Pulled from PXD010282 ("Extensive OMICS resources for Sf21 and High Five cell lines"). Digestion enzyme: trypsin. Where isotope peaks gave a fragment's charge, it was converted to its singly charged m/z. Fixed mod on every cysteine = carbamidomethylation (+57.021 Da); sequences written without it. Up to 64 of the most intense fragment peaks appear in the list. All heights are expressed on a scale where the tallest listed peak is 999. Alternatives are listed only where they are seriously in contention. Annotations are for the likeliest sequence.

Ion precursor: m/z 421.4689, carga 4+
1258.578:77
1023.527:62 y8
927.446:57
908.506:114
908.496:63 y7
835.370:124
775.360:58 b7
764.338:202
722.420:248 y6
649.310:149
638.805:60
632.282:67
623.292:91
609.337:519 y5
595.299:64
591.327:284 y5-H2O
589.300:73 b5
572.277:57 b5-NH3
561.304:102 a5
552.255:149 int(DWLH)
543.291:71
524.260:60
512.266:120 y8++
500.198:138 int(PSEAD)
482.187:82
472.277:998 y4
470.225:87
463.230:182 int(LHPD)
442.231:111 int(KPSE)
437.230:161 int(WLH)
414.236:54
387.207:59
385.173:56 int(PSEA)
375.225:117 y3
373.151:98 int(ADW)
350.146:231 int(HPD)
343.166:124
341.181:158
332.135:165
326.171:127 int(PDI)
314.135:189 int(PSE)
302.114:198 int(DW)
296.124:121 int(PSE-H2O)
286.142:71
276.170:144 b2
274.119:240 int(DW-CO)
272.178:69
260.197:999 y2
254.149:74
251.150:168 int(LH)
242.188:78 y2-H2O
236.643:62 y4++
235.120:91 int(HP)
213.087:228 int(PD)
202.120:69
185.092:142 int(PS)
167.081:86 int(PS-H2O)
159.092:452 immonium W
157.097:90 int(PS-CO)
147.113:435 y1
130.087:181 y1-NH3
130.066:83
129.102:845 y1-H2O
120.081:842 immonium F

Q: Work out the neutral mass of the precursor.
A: By the relation M = (m/z − 1.00728) × 4, M is 1681.846 Da.

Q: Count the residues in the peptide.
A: Length: 14 residues.

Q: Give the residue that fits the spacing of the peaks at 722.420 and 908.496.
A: The gap amounts to 186.076; the matching residue is tryptophan (W) at residue mass 186.079.

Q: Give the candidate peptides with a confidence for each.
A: FKPSEADWLHPDIK (0.99)

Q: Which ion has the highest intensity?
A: m/z 260.197 is labelled y2, which refers to the last 2 residues (IK), charge 1+.